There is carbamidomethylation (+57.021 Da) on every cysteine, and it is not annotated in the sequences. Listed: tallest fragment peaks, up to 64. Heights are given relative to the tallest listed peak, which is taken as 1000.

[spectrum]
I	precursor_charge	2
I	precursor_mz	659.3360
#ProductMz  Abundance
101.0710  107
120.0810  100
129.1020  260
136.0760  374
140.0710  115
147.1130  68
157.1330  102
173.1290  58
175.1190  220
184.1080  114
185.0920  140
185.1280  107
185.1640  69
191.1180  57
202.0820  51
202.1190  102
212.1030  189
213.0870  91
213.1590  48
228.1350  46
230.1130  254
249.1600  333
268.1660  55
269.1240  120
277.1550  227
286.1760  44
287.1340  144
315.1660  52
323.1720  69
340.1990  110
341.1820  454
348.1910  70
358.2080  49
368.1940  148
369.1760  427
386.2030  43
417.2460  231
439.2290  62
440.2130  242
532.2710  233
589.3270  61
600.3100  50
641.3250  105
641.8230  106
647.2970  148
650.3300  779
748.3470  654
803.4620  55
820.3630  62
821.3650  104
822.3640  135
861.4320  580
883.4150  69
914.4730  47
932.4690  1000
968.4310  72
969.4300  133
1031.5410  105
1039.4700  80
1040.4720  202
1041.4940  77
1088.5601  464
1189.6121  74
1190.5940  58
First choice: QTGVALTDDIER
Reliability: very high
Mods: none; Monoisotopic mass: 1316.6572 Da; Mass error: +0.2 ppm; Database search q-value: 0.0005; From protein: 4-hydroxy-tetrahydrodipicolinate reductase (dapB, Q2SZ94); Location: 54-65
Fragment annotation: 101.07 -> a1, 157.13 -> internal AL-CO, 175.12 -> y1, 185.13 -> internal AL, 202.12 -> a2, 212.10 -> b2-H2O, 213.09 -> b2-NH3, 228.14 -> internal GVA, 230.11 -> b2, 268.17 -> internal ALT-H2O, 269.12 -> b3-H2O, 286.18 -> internal ALT, 287.13 -> b3, 358.21 -> a4, 368.19 -> b4-H2O, 369.18 -> b4-NH3, 386.20 -> b4, 417.25 -> y3, 439.23 -> b5-H2O, 440.21 -> b5-NH3, 532.27 -> y4, 647.30 -> y5, 650.33 -> prec-H2O++, 748.35 -> y6, 861.43 -> y7, 883.42 -> b9-H2O, 932.47 -> y8, 1031.54 -> y9, 1088.56 -> y10, 1189.61 -> y11

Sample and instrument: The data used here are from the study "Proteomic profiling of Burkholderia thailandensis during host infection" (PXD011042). The study's record names Homo sapiens and Burkholderia thailandensis. Conditions of this sample: extract: total lysate (input); fraction: gel band 9. The protease used was trypsin. The data come from Q Exactive.